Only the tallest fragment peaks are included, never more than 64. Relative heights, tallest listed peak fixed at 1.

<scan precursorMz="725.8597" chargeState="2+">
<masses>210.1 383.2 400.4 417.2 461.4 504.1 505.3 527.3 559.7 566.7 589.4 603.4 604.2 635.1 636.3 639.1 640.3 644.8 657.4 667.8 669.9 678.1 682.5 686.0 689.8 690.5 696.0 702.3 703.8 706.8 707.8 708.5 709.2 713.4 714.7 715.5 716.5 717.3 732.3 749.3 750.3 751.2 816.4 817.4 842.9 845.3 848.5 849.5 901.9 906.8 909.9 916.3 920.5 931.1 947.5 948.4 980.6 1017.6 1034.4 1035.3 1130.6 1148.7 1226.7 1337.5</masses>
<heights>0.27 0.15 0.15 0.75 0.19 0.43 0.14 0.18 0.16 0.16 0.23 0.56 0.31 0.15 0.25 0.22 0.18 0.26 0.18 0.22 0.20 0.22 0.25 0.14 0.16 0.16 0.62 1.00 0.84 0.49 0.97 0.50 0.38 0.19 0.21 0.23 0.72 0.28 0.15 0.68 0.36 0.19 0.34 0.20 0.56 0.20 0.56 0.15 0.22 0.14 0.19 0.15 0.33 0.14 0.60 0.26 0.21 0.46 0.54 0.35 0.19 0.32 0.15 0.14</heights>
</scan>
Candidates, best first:
1. AIFEAAVNMSNQR 0.99
Formula: C61H99N19O20S; Calculated monoisotopic mass: 1449.7034 Da; Precursor error: +1.0 ppm; Intensity explained: 40%; Bond coverage: 6 of 12; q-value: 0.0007; From protein: Pyruvate, phosphate dikinase (KP509_21G000900, A0A8T2S8S2); Residues: 770-782; Neutral mass: 1449.705 Da; Residues the ladder does not order: I2-A6, N11-R13
Ions assigned: 417.2: y3 +NQR, 504.1: y4 +S, 635.1: y5 +M, 749.3: y6 +N, 848.5: y7 +V, 690.5: y12^2+, 603.4: b6, 702.3: b7 +V, 816.4: b8 +N, 947.5: b9 +M, 1034.4: b10 +S, 732.3: y6-NH3, 716.5: p-H2O^2+, 505.3: y4 isotope, 750.3: y6 isotope, 817.4: b8 isotope, 849.5: y7 isotope, 948.4: b9 isotope, 1035.3: b10 isotope

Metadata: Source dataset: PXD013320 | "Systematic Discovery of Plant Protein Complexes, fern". The material is from Ceratopteris richardii. Experimental condition: run type: fraction series; material: frond extract; extract: native extract, size exclusion chromatography. Enzyme: trypsin. Measurements were performed with Orbitrap Fusion as the instrument. MS2 resolution: low (0.5 m/z tolerance).